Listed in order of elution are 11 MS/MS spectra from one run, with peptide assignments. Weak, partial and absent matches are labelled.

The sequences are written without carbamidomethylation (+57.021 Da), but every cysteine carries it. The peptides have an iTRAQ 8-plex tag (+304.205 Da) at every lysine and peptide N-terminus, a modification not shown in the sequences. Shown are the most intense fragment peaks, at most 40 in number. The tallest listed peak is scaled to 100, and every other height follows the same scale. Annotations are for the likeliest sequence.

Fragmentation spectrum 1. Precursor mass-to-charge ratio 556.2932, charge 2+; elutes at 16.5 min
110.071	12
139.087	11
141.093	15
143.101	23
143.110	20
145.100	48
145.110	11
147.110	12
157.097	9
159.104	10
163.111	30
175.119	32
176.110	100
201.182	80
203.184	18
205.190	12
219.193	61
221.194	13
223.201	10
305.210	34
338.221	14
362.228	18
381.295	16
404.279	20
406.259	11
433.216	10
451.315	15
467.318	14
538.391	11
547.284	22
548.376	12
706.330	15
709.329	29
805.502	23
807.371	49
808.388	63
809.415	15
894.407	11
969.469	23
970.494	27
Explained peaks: y(1) (175.119); precursor-H2O++ (547.284); y(6) (706.330); b(1) (406.259); y(4) (433.216)
Potential peptides:
* TCIGSNR | possible, 45%

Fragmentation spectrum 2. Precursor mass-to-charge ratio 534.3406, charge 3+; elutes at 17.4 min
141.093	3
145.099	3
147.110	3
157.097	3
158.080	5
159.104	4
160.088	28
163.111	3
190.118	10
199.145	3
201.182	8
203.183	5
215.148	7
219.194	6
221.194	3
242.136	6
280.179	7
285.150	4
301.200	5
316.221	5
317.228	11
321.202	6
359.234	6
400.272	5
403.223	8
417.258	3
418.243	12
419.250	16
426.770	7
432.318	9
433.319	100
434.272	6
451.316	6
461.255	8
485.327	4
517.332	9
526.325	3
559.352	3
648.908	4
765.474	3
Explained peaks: no ion series assigned
Potential peptides: unassigned

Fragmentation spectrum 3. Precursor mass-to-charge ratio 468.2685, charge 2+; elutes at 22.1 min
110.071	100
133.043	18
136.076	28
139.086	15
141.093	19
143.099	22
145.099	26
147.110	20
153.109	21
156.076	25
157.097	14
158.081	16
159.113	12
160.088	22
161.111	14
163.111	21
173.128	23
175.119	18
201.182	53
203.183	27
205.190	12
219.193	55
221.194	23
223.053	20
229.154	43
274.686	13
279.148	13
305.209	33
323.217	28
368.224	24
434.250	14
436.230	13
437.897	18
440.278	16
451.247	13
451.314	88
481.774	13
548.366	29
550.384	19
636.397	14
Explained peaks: no ion series assigned
Potential peptides: unassigned

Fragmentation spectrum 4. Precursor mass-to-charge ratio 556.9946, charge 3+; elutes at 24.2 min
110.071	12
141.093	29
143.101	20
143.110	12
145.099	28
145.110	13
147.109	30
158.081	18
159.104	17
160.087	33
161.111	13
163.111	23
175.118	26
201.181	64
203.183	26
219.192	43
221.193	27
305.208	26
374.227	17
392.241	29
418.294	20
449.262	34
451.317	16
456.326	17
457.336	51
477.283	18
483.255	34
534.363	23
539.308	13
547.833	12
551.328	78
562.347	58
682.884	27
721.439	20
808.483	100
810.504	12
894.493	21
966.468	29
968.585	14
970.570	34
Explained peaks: no ion series assigned
Potential peptides: no reliable match

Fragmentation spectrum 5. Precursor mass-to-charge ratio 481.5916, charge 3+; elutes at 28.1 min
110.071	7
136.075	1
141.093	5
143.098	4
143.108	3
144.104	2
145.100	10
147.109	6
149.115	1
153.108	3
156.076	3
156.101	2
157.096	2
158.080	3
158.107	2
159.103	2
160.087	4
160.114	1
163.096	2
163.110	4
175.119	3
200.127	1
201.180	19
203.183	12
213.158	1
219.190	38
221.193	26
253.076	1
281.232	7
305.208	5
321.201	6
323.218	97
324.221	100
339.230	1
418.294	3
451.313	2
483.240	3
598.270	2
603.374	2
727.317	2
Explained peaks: imm. H (110.071); b(1) (418.294); y(1) (175.119); y(4) (483.240); b(3) (603.374); y(6) (727.317); y(5) (598.270)
Potential peptides:
* LQGLEDGHNR | likely, 80%

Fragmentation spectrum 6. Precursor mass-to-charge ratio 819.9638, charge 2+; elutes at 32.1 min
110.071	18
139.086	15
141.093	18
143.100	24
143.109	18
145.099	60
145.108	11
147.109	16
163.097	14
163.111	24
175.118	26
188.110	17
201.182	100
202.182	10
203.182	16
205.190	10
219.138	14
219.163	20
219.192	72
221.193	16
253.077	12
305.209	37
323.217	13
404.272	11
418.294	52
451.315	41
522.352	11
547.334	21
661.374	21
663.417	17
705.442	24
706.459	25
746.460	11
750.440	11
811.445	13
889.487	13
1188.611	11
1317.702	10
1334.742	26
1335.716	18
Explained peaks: b(1) (418.294); y(1) (451.315); intact tag (305.209); b(2) (547.334); b(3) (661.374); precursor-NH3++ (811.445); b(5) (889.487); y(4) (750.440); b(8) (1188.611); y(2) (522.352)
Potential peptides:
* LENLDNNAK | probable, 90%
Calculated mass: 1637.9198 Da; Mass error: -4.1 ppm; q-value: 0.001; Residues the ladder does not order: L4-D5

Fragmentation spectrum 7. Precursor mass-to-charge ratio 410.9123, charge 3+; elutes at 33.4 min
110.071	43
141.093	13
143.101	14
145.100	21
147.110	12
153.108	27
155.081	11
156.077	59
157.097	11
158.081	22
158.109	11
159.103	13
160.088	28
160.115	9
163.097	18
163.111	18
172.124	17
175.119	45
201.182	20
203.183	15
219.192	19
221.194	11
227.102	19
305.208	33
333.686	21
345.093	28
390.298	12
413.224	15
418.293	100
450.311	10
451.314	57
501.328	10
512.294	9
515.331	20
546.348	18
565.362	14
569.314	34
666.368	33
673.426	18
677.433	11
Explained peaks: b(1) (418.293); y(1) (175.119); imm. H (110.071); y(5) (569.314); y(6) (666.368); y(6)++ (333.686); y(3) (413.224); b(2) (565.362); a(1) (390.298); y(4) (512.294)
Potential peptides:
* LFPGVTHR | probable, 95%
Calculated mass: 1229.7187 Da; Mass error: -3.0 ppm; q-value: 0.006; Residues the ladder does not order: T6-H7

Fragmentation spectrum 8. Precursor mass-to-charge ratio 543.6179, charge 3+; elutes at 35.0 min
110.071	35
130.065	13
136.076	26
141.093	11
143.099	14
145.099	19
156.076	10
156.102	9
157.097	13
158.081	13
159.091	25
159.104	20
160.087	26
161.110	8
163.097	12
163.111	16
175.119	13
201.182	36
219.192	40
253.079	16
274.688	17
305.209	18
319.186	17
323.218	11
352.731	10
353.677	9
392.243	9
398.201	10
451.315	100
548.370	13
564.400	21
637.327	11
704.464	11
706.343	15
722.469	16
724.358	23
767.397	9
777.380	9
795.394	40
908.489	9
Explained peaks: no ion series assigned
Potential peptides: unassigned

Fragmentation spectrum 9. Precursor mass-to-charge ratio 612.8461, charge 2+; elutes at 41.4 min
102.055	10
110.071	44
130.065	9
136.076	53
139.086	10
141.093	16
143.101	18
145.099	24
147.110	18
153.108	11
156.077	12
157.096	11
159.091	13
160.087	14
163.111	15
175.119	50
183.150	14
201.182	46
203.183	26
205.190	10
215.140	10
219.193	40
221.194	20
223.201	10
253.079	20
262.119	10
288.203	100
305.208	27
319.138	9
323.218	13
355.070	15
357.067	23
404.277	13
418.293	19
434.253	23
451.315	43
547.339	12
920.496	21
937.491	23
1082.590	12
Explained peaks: y(2) (288.203); y(1) (175.119); b(1) (434.253); b(5) (937.491); b(2) (547.339); imm. E (102.055)
Potential peptides:
* ELFQDIR | possible, 45%

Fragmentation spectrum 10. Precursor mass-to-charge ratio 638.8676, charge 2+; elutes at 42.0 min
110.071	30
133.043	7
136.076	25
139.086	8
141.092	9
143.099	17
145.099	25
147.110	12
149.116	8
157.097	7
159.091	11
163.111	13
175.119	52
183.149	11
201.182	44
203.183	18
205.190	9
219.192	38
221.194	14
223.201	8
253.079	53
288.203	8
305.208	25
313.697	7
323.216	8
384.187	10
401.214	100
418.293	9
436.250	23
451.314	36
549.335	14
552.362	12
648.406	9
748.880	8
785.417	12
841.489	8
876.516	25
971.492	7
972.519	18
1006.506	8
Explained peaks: y(3) (401.214); y(1) (175.119); b(5) (876.516); b(1) (436.250); b(2) (549.335); y(3)-NH3 (384.187); b(3) (648.406)
Potential peptides:
* MLVIDPER | likely, 65%

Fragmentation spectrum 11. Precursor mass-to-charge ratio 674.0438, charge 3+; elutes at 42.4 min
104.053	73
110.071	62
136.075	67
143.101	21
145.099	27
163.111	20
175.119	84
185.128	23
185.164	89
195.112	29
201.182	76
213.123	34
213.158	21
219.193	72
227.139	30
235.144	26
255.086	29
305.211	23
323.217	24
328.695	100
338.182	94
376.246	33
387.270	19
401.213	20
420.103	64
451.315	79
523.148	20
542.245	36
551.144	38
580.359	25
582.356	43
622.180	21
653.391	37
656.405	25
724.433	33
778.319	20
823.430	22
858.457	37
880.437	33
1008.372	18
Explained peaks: y(5)++ (328.695); y(1) (175.119); imm. M (104.053); b(1) (376.246); intact tag (305.211); b(6) (823.430); y(3) (401.213)
Potential peptides:
* AMGATSILVTDVRPER | likely, 65%

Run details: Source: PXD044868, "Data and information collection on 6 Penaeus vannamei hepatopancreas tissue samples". The sample was sourced from Penaeus vannamei. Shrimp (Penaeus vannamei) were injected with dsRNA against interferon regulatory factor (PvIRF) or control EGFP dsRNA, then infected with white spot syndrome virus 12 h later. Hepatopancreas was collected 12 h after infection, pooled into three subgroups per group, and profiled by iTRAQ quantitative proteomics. Peptides were generated by digestion with trypsin. MS used: Q Exactive HF.